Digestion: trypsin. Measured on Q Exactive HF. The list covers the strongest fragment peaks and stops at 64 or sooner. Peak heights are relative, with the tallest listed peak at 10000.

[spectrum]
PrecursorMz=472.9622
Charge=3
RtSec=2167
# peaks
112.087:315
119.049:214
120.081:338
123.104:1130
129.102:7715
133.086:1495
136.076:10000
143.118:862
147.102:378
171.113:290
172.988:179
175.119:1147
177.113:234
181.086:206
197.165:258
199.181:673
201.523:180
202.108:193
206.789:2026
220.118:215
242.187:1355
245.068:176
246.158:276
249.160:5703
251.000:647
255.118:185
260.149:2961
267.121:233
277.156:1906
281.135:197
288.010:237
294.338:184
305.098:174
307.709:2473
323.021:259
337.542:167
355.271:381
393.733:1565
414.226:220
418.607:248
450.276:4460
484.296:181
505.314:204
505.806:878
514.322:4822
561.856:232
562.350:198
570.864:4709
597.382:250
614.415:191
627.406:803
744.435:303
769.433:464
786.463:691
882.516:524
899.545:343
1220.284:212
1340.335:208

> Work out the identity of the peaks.
175.119 → y1 +R
246.158 → y2 +A
614.415 → y5 +LVR
307.709 → y5(2+)
786.463 → y7 +GD
393.733 → y7(2+)
899.545 → y8 +I
450.276 → y8(2+)
514.322 → y9(2+) +K
570.864 → y10(2+) +L
627.406 → y11(2+) +L
418.607 → y11(3+)
277.156 → b2 +YL
484.296 → y4-NH3
597.382 → y5-NH3
769.433 → y7-NH3
882.516 → y8-NH3
505.314 → y9-H2O(2+)
505.806 → y9-NH3(2+)
561.856 → y10-H2O(2+)
562.350 → y10-NH3(2+)
249.160 → a2
143.118 → internal IG-CO
171.113 → internal IG
242.187 → internal LK
355.271 → internal LLK
112.087 → Imm-R-NH3
136.076 → Imm-Y

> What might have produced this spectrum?
#1 YLLKIGDLVRAR | near certain